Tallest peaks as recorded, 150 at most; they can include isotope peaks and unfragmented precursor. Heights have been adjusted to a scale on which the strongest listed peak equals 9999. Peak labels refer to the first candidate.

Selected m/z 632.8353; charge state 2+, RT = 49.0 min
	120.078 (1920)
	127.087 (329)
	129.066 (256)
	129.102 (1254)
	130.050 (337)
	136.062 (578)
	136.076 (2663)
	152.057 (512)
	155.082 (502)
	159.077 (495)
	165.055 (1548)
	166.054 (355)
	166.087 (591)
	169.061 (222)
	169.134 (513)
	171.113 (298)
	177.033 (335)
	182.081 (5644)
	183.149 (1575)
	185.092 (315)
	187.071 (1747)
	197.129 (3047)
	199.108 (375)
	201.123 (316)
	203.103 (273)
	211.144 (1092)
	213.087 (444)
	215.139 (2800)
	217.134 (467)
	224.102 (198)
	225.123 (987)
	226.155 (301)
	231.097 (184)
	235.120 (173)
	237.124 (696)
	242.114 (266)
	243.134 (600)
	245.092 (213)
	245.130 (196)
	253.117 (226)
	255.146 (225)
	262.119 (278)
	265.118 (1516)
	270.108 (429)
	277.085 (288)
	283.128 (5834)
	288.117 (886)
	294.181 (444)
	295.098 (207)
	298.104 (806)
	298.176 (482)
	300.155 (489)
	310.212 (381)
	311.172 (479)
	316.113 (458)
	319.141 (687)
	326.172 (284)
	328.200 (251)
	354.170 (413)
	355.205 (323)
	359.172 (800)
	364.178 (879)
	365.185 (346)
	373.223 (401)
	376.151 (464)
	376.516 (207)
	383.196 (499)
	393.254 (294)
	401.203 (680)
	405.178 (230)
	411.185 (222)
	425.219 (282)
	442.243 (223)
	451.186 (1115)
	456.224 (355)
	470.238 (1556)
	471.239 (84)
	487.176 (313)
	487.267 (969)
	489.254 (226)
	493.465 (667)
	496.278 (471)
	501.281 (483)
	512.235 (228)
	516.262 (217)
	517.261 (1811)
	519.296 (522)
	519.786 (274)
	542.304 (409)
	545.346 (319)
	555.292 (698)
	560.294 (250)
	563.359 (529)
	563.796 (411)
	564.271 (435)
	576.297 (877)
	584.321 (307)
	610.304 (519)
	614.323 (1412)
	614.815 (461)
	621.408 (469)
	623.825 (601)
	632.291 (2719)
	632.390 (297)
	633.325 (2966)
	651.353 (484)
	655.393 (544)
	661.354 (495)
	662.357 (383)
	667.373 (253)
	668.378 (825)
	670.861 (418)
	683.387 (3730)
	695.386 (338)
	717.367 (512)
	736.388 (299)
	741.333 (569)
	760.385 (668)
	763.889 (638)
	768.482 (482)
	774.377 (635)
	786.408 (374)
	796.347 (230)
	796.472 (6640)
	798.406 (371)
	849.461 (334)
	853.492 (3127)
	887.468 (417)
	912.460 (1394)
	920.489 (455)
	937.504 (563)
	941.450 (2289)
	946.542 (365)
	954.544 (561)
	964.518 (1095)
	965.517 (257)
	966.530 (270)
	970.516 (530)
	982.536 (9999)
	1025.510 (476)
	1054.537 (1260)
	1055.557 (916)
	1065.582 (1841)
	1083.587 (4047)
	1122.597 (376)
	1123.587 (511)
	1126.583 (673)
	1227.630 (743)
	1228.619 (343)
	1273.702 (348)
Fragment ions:
ion	m/z
y1 +Y	182.081
y2 +T	283.128
b2 +KP	226.155
b3 +F	373.223
b4 +N	487.267
b5 +P	584.321
b6 +V	683.387
b7 +L	796.472
b8 +G	853.492
b9 +E	982.536
b10 +T	1083.587
y2-H2O	265.118
y4-H2O	451.186
y5-H2O	564.271
y7-H2O	760.385
b4-NH3	470.238
b9-H2O	964.518
b10-H2O	1065.582
a6	655.393
a7	768.482
a9	954.544
precursor-H2O^2	623.825
GE-CO internal	159.077
GE-H2O internal	169.061
PV-CO internal	169.134
LG internal	171.113
GE internal	187.071
PV internal	197.129
ET-CO internal	203.103
ET-H2O internal	213.087
PF-CO internal	217.134
ET internal	231.097
PF internal	245.130
FN internal	262.119
GET-H2O internal	270.108
GET internal	288.117
LGE internal	300.155
PVL internal	310.212
NPV internal	311.172
PFN internal	359.172
LGET internal	401.203
PFNP internal	456.224
PVLGE internal	496.278
PFNPV internal	555.292
PFNPVL internal	668.378
immonium Y	136.076
b4-NH3 isotope	471.239
b9-H2O isotope	965.517
What it could be:
1. KPFNPVLGETY	very strong
Modified residues: none
Elemental formula: C60H89N13O17
Calculated monoisotopic mass: 1263.6499 Da
Precursor mass error: +4.8 ppm
Intensity explained: 53%
Precursor neutral mass: 1263.656 Da
Stretches of unproven order: K1-P2

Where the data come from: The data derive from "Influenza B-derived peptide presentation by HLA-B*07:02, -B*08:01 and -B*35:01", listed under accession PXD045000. Derived from Homo sapiens. Sample details: strain: C1R.B*35:01; material: B-lymphoblastoid cells; genotype: transfected with HLA-B*35:01; treatment: uninfected; extract: HLA class I peptides immunopurified with W6/32 antibody; fraction: pool 1. Peptides analyzed as is, no protease digest. Acquired on Q Exactive.